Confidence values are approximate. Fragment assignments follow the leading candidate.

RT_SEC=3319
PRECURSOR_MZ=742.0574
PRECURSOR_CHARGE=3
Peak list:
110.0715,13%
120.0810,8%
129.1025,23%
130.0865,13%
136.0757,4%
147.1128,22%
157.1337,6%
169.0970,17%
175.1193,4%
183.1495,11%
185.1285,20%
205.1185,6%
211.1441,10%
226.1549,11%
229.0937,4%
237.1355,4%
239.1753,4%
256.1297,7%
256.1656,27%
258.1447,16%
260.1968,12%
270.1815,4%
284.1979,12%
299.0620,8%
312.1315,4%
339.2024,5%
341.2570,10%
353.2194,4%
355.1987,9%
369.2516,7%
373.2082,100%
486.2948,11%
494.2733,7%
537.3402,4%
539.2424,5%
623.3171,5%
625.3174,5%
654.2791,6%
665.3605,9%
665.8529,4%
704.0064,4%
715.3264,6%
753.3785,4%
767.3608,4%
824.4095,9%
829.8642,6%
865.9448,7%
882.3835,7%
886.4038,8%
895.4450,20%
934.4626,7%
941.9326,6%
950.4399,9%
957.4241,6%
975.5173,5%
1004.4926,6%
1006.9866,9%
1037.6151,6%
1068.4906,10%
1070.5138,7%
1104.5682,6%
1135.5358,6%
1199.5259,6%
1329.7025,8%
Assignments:
- y1 +K, 147.1128
- y2 +I, 260.1968
- y8, 975.5173
- y9 +E, 1104.5682
- y11 +PK, 1329.7025
- y11^2, 665.3605
- y15^2, 865.9448
- b3 +SGI, 258.1447
- b5 +VH, 494.2733
- b6 +M, 625.3174
- b7 +Q, 753.3785
- b8 +A, 824.4095
- b9 +A, 895.4450
- y1-H2O, 129.1025
- y1-NH3, 130.0865
- b4-H2O, 339.2024
- int GIV, 270.1815
- int PKE, 355.1987
- immonium H, 110.0715
Best match: SGIVHMQAAPKEEC(cam)ALEIIK, 99%
Modified residues: carbamidomethylation on C14
Theoretical neutral mass: 2223.1392 Da
Matched intensity: 31%
Backbone bonds with an ion: 10 of 19
Observed mass: 2223.150 Da
Order taken from the database: S1-I3, V4-H5, P10-K11, E13-I18

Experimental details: Organism: Homo sapiens. Conditions of this sample: material: liver tissue; method: LC-MS/MS, Q Exactive HF. Fragmentation was carried out by HCD.